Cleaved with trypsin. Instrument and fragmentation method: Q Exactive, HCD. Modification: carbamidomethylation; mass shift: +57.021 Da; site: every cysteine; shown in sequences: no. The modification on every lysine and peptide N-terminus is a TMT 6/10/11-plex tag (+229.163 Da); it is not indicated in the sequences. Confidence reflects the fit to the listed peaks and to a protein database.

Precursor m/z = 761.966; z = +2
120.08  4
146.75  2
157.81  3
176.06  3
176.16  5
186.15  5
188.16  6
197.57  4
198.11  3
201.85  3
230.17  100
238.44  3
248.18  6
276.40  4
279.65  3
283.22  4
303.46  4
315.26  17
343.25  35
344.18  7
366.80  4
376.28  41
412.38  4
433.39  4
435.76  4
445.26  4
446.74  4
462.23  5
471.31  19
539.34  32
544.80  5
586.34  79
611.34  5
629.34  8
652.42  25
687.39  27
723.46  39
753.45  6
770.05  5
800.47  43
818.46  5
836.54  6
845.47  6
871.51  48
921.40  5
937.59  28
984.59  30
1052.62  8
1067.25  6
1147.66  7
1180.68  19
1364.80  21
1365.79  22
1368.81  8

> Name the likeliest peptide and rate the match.
* LQDTLALYK - 99%

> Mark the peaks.
376.28 y1+, 539.34 y2+, 652.42 y3+, 723.46 y4+, 836.54 y5+, 937.59 y6+, 1052.62 y7+, 1180.68 y8+, 343.25 b1+, 471.31 b2+, 586.34 b3+, 687.39 b4+, 800.47 b5+, 871.51 b6+, 984.59 b7+, 1147.66 b8+, 315.26 a1+, 753.45 precursor-NH3++, 230.17 intact tag

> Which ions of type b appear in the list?
b1, b2, b3, b4, b5, b6, b7 and b8.

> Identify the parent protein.
Spectrin beta chain, non-erythrocytic 1 (SPTBN1, Q01082), residues 845 to 853.